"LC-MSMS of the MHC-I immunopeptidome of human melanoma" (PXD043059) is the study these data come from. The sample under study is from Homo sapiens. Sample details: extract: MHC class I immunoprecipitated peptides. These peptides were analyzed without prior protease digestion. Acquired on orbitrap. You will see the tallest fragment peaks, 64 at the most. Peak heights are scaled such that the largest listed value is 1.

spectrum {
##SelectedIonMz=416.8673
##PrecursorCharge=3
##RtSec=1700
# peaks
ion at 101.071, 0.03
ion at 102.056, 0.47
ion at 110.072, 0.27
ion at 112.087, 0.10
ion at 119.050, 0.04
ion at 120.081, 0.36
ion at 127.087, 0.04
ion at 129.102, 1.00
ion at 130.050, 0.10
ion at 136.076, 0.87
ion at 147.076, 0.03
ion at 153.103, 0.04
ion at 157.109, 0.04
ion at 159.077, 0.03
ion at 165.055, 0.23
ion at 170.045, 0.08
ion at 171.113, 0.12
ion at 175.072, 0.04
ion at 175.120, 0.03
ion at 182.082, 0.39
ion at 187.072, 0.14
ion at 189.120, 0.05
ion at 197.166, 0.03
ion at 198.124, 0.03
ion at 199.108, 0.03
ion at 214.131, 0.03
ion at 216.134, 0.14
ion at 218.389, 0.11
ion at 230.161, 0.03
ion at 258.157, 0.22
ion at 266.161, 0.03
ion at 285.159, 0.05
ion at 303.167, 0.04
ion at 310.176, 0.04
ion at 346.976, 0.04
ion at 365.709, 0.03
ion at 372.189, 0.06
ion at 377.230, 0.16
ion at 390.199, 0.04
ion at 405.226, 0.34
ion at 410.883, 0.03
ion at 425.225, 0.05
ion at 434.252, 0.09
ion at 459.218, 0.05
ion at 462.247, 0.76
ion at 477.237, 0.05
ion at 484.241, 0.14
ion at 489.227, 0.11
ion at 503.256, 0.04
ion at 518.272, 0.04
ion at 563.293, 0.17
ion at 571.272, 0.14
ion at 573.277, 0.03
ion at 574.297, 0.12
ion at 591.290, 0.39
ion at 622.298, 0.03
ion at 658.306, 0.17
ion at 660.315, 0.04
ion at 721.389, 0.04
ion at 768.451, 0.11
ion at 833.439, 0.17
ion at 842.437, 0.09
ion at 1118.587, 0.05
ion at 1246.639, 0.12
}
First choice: RTFGESSKSSY 0.99
Theoretical neutral mass: 1247.5782 Da | Precursor error: +1.5 ppm | Intensity explained: 60% | Protein match: Protocadherin-19 (PCDH19, Q8TAB3) | Protein's organism: Homo sapiens | Neutral mass: 1247.580 Da
Interpreted peaks:
136.076	imm(Y)
462.247	b4
102.056	imm(E)
182.082	y1
591.290	b5
120.081	imm(F)
405.226	b3
258.157	b2
658.306	y6
563.293	a5
377.230	a3
216.134	int SK
484.241	y4
187.072	int GE
571.272	y5
112.087	imm(R-17)
434.252	a4
285.159	int SSK-18
390.199	int SSKS
175.072	int SS
660.315	b6-18
303.167	int SSK
159.077	int GE-28
198.124	int SK-18
230.161	a2
573.277	b5-18
147.076	int SS-28